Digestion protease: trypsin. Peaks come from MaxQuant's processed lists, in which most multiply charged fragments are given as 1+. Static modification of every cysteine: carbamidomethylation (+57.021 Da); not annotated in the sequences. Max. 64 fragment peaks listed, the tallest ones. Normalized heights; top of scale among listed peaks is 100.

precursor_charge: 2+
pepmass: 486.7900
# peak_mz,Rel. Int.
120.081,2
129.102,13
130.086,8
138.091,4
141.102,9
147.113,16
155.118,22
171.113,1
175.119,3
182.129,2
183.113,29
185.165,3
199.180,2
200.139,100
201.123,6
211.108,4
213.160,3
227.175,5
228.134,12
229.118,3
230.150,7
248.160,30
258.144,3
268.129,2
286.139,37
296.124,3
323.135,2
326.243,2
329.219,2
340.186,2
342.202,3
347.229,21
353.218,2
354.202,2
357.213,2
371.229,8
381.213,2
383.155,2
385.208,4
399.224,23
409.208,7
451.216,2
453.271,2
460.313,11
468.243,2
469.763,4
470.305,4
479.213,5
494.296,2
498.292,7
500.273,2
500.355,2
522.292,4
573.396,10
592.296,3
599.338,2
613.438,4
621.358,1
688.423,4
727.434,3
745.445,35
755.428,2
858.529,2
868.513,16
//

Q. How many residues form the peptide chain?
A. Number of residues: 9.

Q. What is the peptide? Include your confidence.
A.
1. NLGDLLVTK (confidence 99%)

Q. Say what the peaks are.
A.
ion	m/z
y1+	147.11
y2+	248.16
y3+	347.23
y4+	460.31
y5+	573.40
y6+	688.42
y7+	745.45
y8+	858.53
b2+	228.13
y1-H2O+	129.10
y1-NH3+	130.09
y2-H2O+	230.15
y3-H2O+	329.22
y7-H2O+	727.43
b2-NH3+	211.11
b3-NH3+	268.13
b4-NH3+	383.16
a2+	200.14
internal LG	171.11
internal VT-H2O	183.11
internal LV-CO	185.17
internal LL-CO	199.18
internal VT	201.12
internal LV	213.16
internal LL	227.18
internal DL	229.12
internal LGD	286.14
internal LLV	326.24
internal DLL	342.20
internal LGDL	399.22

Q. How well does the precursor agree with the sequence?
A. Computed m/z 486.7898, giving +0.3 ppm error.

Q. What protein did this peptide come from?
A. SFRICE_002808 (SFRICE_002808, A0A2H1WEK3, Spodoptera frugiperda), residues 348 to 356 (shared; other genes: 1).

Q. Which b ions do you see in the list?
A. b2.

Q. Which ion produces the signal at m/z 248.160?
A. The m/z 248.160 peak is y2+, meaning the last 2 residues (TK), charge 1+.